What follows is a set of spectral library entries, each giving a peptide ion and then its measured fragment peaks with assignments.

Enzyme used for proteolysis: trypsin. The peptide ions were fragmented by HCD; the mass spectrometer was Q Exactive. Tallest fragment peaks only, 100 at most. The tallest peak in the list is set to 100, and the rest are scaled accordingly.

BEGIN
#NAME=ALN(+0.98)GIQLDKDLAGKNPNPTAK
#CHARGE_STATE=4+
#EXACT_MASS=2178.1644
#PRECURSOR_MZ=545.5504
# mz	rel_int	annotation
157.134	100	a(2)
171.113	4	internal-GI
175.119	6
183.150	4
185.128	23	b(2)
186.123	9	internal-GK
201.124	3	y(2)-NH3
212.103	4	internal-NP
218.150	6	y(2)
226.120	3
227.103	4
240.135	4
242.151	6	internal-IQ
258.145	8
286.141	9	internal-LN(+0.98)G
288.204	4
314.178	4	y(6)^2+
320.710	4
357.178	3	b(4)
371.201	4	y(7)^2+
405.711	4
409.732	4
414.197	6	internal-N(+0.98)GIQ
416.251	15	y(4)
435.246	3	y(8)^2+
443.223	3
454.235	3
463.757	7	y(9)^2+
482.263	3
483.269	4
483.944	19
492.762	4
499.278	7	y(10)^2+
507.267	3
527.282	6
530.295	3	y(5)
536.819	13
538.261	4
547.303	4	y(11)-NH3^2+
555.818	14	y(11)^2+
556.321	14	y(11)^2+ isotope
563.316	3
564.644	3
564.972	12
570.647	4	y(16)^3+
585.323	3
602.329	4
608.341	3	y(17)^3+
608.672	5	y(17)^3+ isotope
609.342	3	y(6)-H2O
612.859	5
620.336	21
627.346	48	y(6)
640.414	11
646.322	4
654.344	3
659.684	10
660.016	19
665.689	67	y(19)^3+
667.836	5
668.353	3
668.863	3	y(13)-NH3^2+
674.367	3
675.862	3
676.350	5
677.381	7	y(13)^2+
681.836	7
684.859	9
701.396	4
703.387	4	y(20)^3+
717.393	3
719.402	8
724.370	3	y(7)-NH3
725.412	18
725.914	20
734.893	11	y(14)^2+
741.391	25	y(7)
763.387	3
766.460	4
782.411	4
784.428	3
790.416	4
791.432	20	y(15)^2+
841.486	3
846.461	6	y(16)-H2O^2+
846.951	12	y(16)-NH3^2+
847.451	14	y(16)-NH3^2+ isotope
855.463	17	y(16)^2+
860.431	3
868.426	3
869.487	3	y(8)
875.460	3
885.430	11
926.506	12	y(9)
927.521	4
997.547	6	y(10)
998.527	9
1069.547	6	b(10)
1070.568	4
1126.581	3
END
Reliability: near certain, 98%

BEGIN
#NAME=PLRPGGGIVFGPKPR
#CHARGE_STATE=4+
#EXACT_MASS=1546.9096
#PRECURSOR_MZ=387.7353
# mz	rel_int	annotation
110.072	4
112.087	2	immonium R-NH3
115.087	1
120.081	76	immonium F
120.089	2
127.087	3	internal-PG-CO
129.103	15
130.086	1
136.076	5
143.118	9	internal-GI-CO
147.113	3
155.082	2	internal-PG
157.108	1	y(1)-H2O
157.134	2
159.077	1
159.092	2
171.113	2	internal-GI
173.128	2
175.119	22	y(1)
183.150	11	a(2)
184.127	3	b(3)^2+
187.144	2
200.140	11
201.123	3
204.134	1
211.144	1	b(2)
219.149	4
226.155	5	internal-PK
228.135	2	internal-GGI
249.164	24	y(4)^2+
253.166	4
254.653	2
270.193	2	internal-LR
272.172	24	y(2)
277.674	25	y(5)^2+
288.203	3
312.203	5
318.186	5	b(7)^2+
326.201	2
331.141	1
343.171	2
343.209	1	y(10)^3+
350.220	2	b(3)-NH3
351.208	22	y(6)^2+
354.212	1
354.855	1
360.730	15
360.859	4
364.683	4
366.188	1
367.246	3	b(3)
370.191	3
371.124	19
374.727	18	b(8)^2+
377.232	1
378.705	2
382.193	5
383.982	1
394.565	5	y(12)^3+
400.267	8	y(3)
400.742	13	y(7)^2+
410.264	4
416.262	4
417.701	4
423.709	2
424.261	11	b(9)^2+
442.242	5
446.598	18	y(13)^3+
456.258	2
474.248	1
476.266	2
484.293	100	y(14)^3+
484.702	1
497.244	4
497.319	28	y(4)
514.308	2	y(10)^2+
537.314	4	y(5)-NH3
538.311	18
542.819	2	y(11)^2+
546.304	10
554.341	45	y(5)
556.335	5
589.355	2
591.344	6	y(12)^2+
591.848	6	y(12)^2+ isotope
603.346	4
623.400	6
635.362	16	b(7)
637.379	4
651.393	27
669.372	1
701.410	37	y(6)
720.451	2	a(8)
722.473	3
748.446	23	b(8)
750.462	19
800.477	5	y(7)
819.519	2	a(9)
847.516	8	b(9)
954.552	4
END
Reliability: near certain, 99%

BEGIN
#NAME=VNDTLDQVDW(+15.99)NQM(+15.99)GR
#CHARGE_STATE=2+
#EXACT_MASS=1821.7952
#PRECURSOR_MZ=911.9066
# mz	rel_int	annotation
129.103	9
136.076	12
143.118	8
155.081	9
169.134	6
175.119	19	y(1)
187.144	6	internal-TL-CO
190.053	6
197.092	6	b(2)-NH3
214.118	24	b(2)
215.139	11	internal-TL
217.082	13	internal-DT
226.155	7
230.078	13	internal-ND
232.141	31	y(2)
244.093	10	internal-DQ
254.150	8
256.202	8
312.156	8
313.115	16	internal-NDT-H2O
318.113	8
329.146	28	b(3)
331.124	17	internal-NDT
343.162	8	internal-DQV
379.176	21	y(3)
383.194	10
384.192	7
395.157	7
412.182	22	b(4)-H2O
413.166	12	b(4)-NH3
426.197	16
427.187	7
430.193	37	b(4)
444.212	13	internal-NDTL
445.195	10	internal-DTLD
492.257	7
507.235	17	y(4)
515.286	10	a(5)
525.266	13	b(5)-H2O
528.266	7
543.281	17	b(5)
557.283	11	y(5)-CH4SO
559.236	7
621.278	27	y(5)
637.306	6
640.293	8	b(6)-H2O
658.304	19	b(6)
675.335	7
679.843	21
687.299	6
741.346	27
751.330	7
752.322	8
759.352	13	y(6)-CH4SO
768.351	11	b(7)-H2O
769.342	15	b(7)-NH3
786.364	19	b(7)
787.351	10
805.341	66
823.350	37	y(6)
867.418	9	b(8)-H2O
868.409	9	b(8)-NH3
874.379	32	y(7)-CH4SO
878.961	12
885.432	16	b(8)
893.506	8
894.407	10
901.952	7
902.446	14
902.919	10
920.361	10	y(7)-H2O
938.379	100	y(7)
973.447	18	y(8)-CH4SO
1000.469	10
1037.447	46	y(8)
1096.444	9
1097.449	12
1101.509	12	y(9)-CH4SO
1148.482	14	y(9)-NH3
1165.506	34	y(9)
1209.531	6
1216.536	28	y(10)-CH4SO
1262.541	7
1263.505	15	y(10)-NH3
1266.547	7
1267.544	18
1268.551	22
1280.533	69	y(10)
1329.627	8	y(11)-CH4SO
1337.569	8
1338.587	21
1339.586	29
1358.678	16
1387.715	13
1393.620	22	y(11)
1438.655	10
1494.666	8	y(12)
1495.675	8	y(12) isotope
1609.699	8	y(13)
1610.669	9
END
Reliability: very likely, 90%